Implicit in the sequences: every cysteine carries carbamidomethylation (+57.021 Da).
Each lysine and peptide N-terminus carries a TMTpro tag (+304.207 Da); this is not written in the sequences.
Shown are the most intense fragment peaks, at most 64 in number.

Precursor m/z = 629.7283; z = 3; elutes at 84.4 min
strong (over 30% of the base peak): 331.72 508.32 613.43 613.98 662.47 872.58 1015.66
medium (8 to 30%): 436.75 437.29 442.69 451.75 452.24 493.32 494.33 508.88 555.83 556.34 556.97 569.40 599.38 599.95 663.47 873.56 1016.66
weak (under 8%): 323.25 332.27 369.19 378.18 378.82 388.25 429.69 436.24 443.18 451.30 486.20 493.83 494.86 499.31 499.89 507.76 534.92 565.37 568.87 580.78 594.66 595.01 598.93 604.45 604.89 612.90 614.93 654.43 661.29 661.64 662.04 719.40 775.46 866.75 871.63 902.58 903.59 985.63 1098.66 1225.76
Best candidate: IVHTFLPIPNK [0.99]
Modified residues: only the fixed ones
Elemental formula: C78[13C]14H149N17[15N]4O20
Precursor error: -0.4 ppm
Cleavages seen: 7 of 10
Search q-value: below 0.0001
From protein: Glycerol uptake facilitator protein (KY5_1128, A0A291Q3S6)
Protein positions: 211-221
Protein's organism: Streptomyces formicae
Peak annotations: 331.72 is y3++, 388.25 is y4++, 436.75 is y5++, 442.69 is b5-H2O++, 451.30 is y1+, 451.75 is b5++ or y9-H2O+++, 493.32 is y6++, 508.32 is b6++, 556.97 is b7++, 565.37 is y2+, 613.43 is b8++, 654.43 is b3+, 662.04 is b9++, 662.47 is y3+, 663.47 is y3+ isotope, 775.46 is y4+, 872.58 is y5+, 873.56 is y5+ isotope, 902.58 is b5+, 903.59 is b5+ isotope, 985.63 is y6+, 1015.66 is b6+, 1016.66 is b6+ isotope, 1225.76 is b8+

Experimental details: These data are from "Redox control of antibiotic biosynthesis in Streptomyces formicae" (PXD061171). Origin (species): Streptomyces formicae. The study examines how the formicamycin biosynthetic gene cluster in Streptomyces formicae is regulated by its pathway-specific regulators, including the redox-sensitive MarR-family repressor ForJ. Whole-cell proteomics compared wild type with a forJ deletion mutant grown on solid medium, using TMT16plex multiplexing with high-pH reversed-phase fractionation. Experimental condition: material: whole-cell biomass; medium: SFM agar; time: 5 days growth. Cleavage enzyme: trypsin. Spectra were recorded on Orbitrap Eclipse using CID fragmentation. Expect fragment mass errors of up to 0.5 m/z.